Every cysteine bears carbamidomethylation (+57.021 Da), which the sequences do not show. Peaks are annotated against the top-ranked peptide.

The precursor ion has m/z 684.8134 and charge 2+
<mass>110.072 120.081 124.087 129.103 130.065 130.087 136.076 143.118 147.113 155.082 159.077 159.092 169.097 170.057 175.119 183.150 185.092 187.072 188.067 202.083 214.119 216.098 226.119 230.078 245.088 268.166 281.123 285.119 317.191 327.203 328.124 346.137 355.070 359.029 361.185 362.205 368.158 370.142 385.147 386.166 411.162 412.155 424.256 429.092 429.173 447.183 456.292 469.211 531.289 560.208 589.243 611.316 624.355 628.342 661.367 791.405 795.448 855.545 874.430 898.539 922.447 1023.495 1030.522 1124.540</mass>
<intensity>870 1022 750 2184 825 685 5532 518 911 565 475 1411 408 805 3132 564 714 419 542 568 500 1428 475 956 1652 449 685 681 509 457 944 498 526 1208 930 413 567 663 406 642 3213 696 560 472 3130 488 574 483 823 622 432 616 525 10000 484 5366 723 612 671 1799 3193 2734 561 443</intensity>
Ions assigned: Y immonium at 136.076; int(PG) at 155.082; int(GT) at 159.077; b2-H2O at 170.057; y1 at 175.119; int(AD) at 187.072; b2 at 188.067; int(GGT) at 216.098; b3 at 245.088; int(PGI) at 268.166; b4-H2O at 328.124; b4 at 346.137; y3 at 361.185; b5-H2O at 429.173; b5 at 447.183; y5 at 531.289; b6-H2O at 560.208; y6-NH3 at 611.316; y6 at 628.342; y7 at 791.405; y8 at 922.447; y9 at 1023.495; y10 at 1124.540
Hits:
1. (carb)-SGGTTMYPGIADR (prob. 99%)
Modifications: carbamylation on the N-terminus | Elemental formula: C56H89N17O21S | Monoisotopic mass: 1367.6140 Da | Error: -1.3 ppm | Observed mass: 1367.612 Da

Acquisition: Sample from Homo sapiens. Experimental condition: material: liver tissue; method: LC-MS/MS, Q Exactive HF. The technique used to fragment the peptides was HCD.